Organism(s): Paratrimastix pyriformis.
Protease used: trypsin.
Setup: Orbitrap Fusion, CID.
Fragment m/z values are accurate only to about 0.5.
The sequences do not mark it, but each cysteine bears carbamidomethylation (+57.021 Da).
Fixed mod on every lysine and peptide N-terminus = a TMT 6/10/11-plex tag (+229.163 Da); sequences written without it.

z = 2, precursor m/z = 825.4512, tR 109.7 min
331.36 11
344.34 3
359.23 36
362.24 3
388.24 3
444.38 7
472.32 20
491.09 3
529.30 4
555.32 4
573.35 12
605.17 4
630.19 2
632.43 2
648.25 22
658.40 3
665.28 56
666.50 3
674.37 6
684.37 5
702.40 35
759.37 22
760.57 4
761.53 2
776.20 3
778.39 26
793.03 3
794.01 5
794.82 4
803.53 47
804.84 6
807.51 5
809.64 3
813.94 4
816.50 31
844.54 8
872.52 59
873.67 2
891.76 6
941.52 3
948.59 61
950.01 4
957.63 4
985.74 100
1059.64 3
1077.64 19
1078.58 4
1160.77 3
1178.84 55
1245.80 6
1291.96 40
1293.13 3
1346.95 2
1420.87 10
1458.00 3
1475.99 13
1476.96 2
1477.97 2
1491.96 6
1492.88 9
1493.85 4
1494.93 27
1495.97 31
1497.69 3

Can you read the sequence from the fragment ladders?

With m/z 825.4512 and charge 2+, the precursor has a neutral mass of 1648.888 Da.

We read the y series from the C-terminus, starting from water plus a proton (19.018):
y 665.28: +646.26 = residues left unassigned
y 778.39: +113.11 = L/I
y 948.59: +170.20 = tentatively A + V, or G + L/I, order unknown
y 1077.64: +129.05 = E
y 1178.84: +101.20 = T
y 1291.96: +113.12 = L/I
Interval from the last y ion to the full peptide (MH+): 357.94 = E with the terminal +229.16

From a start of one proton (1.007), the b ions read from the N-terminal end:
b1 359.23: +358.22 = E with the terminal +229.16
b2 472.32: +113.09 = L/I
b3 573.35: +101.03 = T
b4 702.40: +129.05 = E
b5 759.37: +56.97 = G
b6 872.52: +113.15 = L/I
b7 985.74: +113.22 = L/I
b9 1245.80: +260.06 = tentatively E + M, or F + L/I, or L/I + M(+15.99), or P + Y, order unknown
b10 1346.95: +101.15 = T
b11 1475.99: +129.04 = E
Last b ion to whole peptide (MH+, less water): 155.89 = R

The steps fix ELTEGLL[260.06 Da]TER, where a mass stands for residues that they leave open. I and L are not distinguished.

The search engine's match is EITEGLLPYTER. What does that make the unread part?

The gap of 260.06 is PY, calculated 260.116.
Whole peptide: calculated 1648.887 Da, measured 1648.888.

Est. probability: 99%
What each peak is: [(985.74, "b7+"), (948.59, "y8+"), (872.52, "b6+"), (665.28, "y5+"), (1178.84, "y10+"), (1291.96, "y11+"), (359.23, "b1+"), (702.40, "b4+"), (816.50, "precursor-H2O++"), (778.39, "y6+"), (759.37, "b5+"), (648.25, "y5-NH3+"), (472.32, "b2+"), (1077.64, "y9+"), (1475.99, "b11+"), (573.35, "b3+"), (331.36, "a1+"), (844.54, "a6+"), (444.38, "a2+"), (674.37, "a4+"), (1245.80, "b9+"), (684.37, "b4-H2O+"), (555.32, "b3-H2O+"), (957.63, "a7+"), (1078.58, "y9+ 13C"), (388.24, "y3-NH3+"), (1458.00, "b11-H2O+"), (1293.13, "y11+ 13C"), (1160.77, "y10-H2O+"), (1059.64, "y9-H2O+"), (1346.95, "b10+"), (873.67, "b6+ 13C"), (1476.96, "b11+ 13C")]